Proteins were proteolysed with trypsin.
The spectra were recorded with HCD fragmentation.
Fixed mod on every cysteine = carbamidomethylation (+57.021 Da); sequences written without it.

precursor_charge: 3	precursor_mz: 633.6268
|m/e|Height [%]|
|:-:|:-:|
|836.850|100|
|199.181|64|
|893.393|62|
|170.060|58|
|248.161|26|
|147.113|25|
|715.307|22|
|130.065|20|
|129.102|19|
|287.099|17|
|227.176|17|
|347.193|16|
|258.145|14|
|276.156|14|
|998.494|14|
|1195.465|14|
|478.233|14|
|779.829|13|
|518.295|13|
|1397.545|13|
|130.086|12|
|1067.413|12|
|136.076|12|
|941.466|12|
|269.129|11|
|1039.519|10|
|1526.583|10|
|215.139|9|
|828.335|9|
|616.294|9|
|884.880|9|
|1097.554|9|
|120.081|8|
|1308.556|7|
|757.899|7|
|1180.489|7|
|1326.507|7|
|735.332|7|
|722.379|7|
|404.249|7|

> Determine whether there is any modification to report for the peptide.
Yes (deamidation on Q8).

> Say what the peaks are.
y1-H2O: 129.102
y1-NH3: 130.086
imm. Y: 136.076
y1: 147.113
a2: 199.181
b2: 227.176
y2-H2O: 258.145
y2: 276.156
y3: 347.193
y4: 478.233
y11(2+): 715.307
y6: 735.332
y12(2+): 779.829
y13-NH3(2+): 828.335
y13(2+): 836.850
y14-NH3(2+): 884.880
y14(2+): 893.393

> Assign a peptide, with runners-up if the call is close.
ILNEMRDQ(deam)YEQMAEK
Confidence: good
Other candidates: -

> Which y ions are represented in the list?
y1, y2, y3, y4, y6, y11, y12, y13 and y14.

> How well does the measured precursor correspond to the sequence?
theoretical_mz=633.6256; error=+1.9 ppm.

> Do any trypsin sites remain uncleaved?
1: after R6.

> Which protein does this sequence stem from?
Keratin, type I cytoskeletal 16 (KRT16, P08779), residues 285 to 299.